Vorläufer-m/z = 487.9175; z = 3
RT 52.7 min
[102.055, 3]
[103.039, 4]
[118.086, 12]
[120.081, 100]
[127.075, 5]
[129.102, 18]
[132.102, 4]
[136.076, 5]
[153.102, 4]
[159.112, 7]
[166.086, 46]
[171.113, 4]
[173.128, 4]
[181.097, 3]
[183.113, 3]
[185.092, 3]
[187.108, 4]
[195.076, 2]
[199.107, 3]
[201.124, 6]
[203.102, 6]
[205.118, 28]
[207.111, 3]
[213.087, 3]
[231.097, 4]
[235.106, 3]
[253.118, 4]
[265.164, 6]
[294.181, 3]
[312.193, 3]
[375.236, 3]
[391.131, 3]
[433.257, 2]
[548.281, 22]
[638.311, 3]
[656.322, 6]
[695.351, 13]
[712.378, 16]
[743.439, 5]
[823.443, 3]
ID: RYLDFKVTEGSF [0.99]
Modifications: none | Molecular formula: C68H100N16O20 | Explained intensity: 61% | Cleavages seen: 6 of 11 | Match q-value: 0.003 | From protein: Rab GDP dissociation inhibitor beta (GDI2, P50395) | Protein's organism: Homo sapiens | Observed mass: 1460.731 Da
Interpreted peaks:
ion	m/z
immonium E	102.055
immonium F	120.081
immonium Y	136.076
y1	166.086
internal-VT-CO	173.128
internal-VT-H2O	183.113
internal-VT	201.124
internal-TE-CO	203.102
internal-TE-H2O	213.087
internal-TE	231.097
y2-H2O	235.106
y2	253.118
internal-FKV	375.236
b3	433.257
b4	548.281
b5	695.351
b6	823.443

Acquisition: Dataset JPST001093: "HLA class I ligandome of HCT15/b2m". Organism: Homo sapiens. HLA class I complexes immunoprecipitated from cells with W6/32 antibody; bound peptides eluted and analysed by LC-MS/MS on a Q Exactive. Sample preparation did not include digestion with a protease. Spectra from Q Exactive.